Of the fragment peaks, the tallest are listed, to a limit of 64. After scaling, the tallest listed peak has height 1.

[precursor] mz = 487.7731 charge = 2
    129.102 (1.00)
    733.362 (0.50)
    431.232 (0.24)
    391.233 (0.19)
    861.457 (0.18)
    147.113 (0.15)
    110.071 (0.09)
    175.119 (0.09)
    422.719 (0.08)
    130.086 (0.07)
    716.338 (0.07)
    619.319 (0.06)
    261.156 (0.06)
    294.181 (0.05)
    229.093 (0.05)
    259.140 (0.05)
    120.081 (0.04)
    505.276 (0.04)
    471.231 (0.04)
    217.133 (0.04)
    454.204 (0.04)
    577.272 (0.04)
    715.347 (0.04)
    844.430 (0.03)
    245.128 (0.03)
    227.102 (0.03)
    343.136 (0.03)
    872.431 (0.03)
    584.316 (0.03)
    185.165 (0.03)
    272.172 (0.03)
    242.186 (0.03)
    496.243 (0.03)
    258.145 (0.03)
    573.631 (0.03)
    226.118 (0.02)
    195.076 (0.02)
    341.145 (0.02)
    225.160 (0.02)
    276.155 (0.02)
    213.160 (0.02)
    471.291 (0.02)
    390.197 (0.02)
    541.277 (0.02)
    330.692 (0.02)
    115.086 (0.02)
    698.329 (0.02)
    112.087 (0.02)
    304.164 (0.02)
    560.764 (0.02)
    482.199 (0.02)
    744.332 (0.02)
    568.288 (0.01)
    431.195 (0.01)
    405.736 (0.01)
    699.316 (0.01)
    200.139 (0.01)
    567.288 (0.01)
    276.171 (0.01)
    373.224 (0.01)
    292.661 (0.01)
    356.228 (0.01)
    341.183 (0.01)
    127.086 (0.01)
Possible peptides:
#1 IKNNNPFK (99%)
PTMs: none | Molecular formula: C44H71N13O12 | Calculated monoisotopic mass: 973.5345 Da | Mass error: -2.9 ppm | Protein match: Glycinin G1 (GY1, P04776) | Peptide ends: one end was not made by the enzyme
Peak annotations: 120.08 = imm(F) | 129.10 = y1-H2O | 130.09 = y1-NH3 | 147.11 = y1 | 217.13 = int(PF-CO) | 225.16 = b2-NH3 | 229.09 = int(NN) | 242.19 = b2 | 245.13 = int(PF) | 276.17 = y2-H2O | 292.66 = b5²⁺ | 294.18 = y2 | 343.14 = int(NNN) | 356.23 = b3 | 373.22 = y3-H2O | 391.23 = y3 | 422.72 = y7-NH3²⁺ | 431.23 = y7²⁺ | 471.23 = int(KNNN) | 505.28 = y4 | 567.29 = b5-NH3 | 584.32 = b5 | 619.32 = y5 | 716.34 = y6-NH3 | 733.36 = y6 | 844.43 = y7-NH3 | 861.46 = y7

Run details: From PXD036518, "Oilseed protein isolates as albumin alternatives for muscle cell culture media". Sample conditions: organism: Glycine max; material: soybean protein isolate; extract: alkaline extraction, acid precipitation, soluble at pH 7.2, ultrafiltration 3 kDa. Proteolytic enzyme: trypsin. Mass spectrometer: Orbitrap Exploris 480. Fragmentation method: HCD.